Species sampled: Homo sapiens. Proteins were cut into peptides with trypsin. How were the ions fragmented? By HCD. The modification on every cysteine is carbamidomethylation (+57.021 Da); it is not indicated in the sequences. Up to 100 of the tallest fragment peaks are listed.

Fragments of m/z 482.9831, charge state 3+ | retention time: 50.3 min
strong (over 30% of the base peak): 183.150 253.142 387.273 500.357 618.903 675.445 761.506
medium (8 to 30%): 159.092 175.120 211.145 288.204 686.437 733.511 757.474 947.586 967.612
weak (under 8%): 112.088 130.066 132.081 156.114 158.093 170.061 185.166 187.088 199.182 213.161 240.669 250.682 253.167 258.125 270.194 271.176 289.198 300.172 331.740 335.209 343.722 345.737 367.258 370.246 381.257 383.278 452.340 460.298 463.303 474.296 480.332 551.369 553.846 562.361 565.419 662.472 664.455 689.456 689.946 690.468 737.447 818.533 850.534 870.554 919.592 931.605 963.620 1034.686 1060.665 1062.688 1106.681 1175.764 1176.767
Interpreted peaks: 175.12: y(1) +R, 288.20: y(2) +L, 387.27: y(3) +V, 500.36: y(4) +L, 250.68: y(4)^2+, 686.44: y(5) +W, 343.72: y(5)^2+, 757.47: y(6) +A, 870.55: y(7) +L, 967.61: y(8) +P, 562.36: y(9)^2+ +R, 618.90: y(10)^2+ +L, 675.45: y(11)^2+ +L, 211.15: b(2) +PL, 480.33: b(4) +LR, 240.67: b(4)^2+, 289.20: b(5)^2+ +P, 690.47: b(6) +L, 345.74: b(6)^2+, 761.51: b(7) +A, 381.26: b(7)^2+, 947.59: b(8) +W, 474.30: b(8)^2+, 1060.67: b(9) +L, 158.09: y(1)-NH3, 270.19: y(2)-H2O, 271.18: y(2)-NH3, 370.25: y(3)-NH3, 335.21: y(5)-NH3^2+, 1106.68: y(9)-NH3, 553.85: y(9)-NH3^2+, 463.30: b(4)-NH3, 183.15: a(2), 662.47: a(6), 733.51: a(7), 919.59: a(8), 185.17: int(LV-CO), 213.16: int(LV), 258.13: int(AW), 300.17: int(WL), 383.28: int(LLR), 112.09: imm R-NH3, 159.09: imm W
Ranking:
#1 PLLRPLAWLVLR | almost certain
Intensity explained: 81%
Protein: Dehydrogenase/reductase SDR family member 13 (DHRS13, Q6UX07)
Protein positions: 245-256
Protein's organism: Homo sapiens
Stretches of unproven order: none